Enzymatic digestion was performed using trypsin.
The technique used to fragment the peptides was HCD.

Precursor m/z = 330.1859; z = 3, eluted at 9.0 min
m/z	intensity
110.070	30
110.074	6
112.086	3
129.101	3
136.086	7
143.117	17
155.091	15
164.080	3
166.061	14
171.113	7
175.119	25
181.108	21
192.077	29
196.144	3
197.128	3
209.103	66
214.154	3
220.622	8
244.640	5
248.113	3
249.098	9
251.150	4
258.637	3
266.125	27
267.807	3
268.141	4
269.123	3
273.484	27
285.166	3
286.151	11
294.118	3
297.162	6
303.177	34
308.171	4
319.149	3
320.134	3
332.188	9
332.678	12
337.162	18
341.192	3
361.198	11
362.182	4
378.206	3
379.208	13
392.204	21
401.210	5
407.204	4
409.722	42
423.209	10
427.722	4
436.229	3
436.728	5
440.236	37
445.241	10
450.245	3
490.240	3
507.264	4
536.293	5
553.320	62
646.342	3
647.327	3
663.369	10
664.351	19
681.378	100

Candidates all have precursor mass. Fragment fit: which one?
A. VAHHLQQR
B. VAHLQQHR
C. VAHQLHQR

Pick C, VAHQLHQR. Matched b and y ions by option: 8 for A, 9 for B and 12 for C.

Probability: 99%
Ion assignments:
| m/z | ion |
|---|---|
| 681.378 | y5 |
| 209.103 | int. AH |
| 553.320 | y4 |
| 409.722 | y6^2 |
| 440.236 | y3 |
| 303.177 | y2 |
| 110.070 | immonium H |
| 273.484 | y6^3 |
| 266.125 | int. HQ |
| 175.119 | y1 |
| 181.108 | int. AH-28 |
| 664.351 | y5-17 |
| 337.162 | int. AHQ |
| 143.117 | a2 |
| 379.208 | int. HQL |
| 332.678 | y5-17^2 |
| 286.151 | y2-17 |
| 445.241 | y7^2 |
| 423.209 | y3-17 |
| 220.622 | y3^2 |
| 171.113 | b2 |
| 297.162 | y7^3 |
| 436.728 | y7-17^2 |
| 536.293 | y4-17 |
| 401.210 | y6-17^2 |
| 251.150 | int. LH |
| 308.171 | b3 |
| 507.264 | int. QLHQ |
| 341.192 | y5^2 |
| 436.229 | b4 |
| 112.086 | immonium R-17 |
| 450.245 | int. AHQL |
| 285.166 | y2-18 |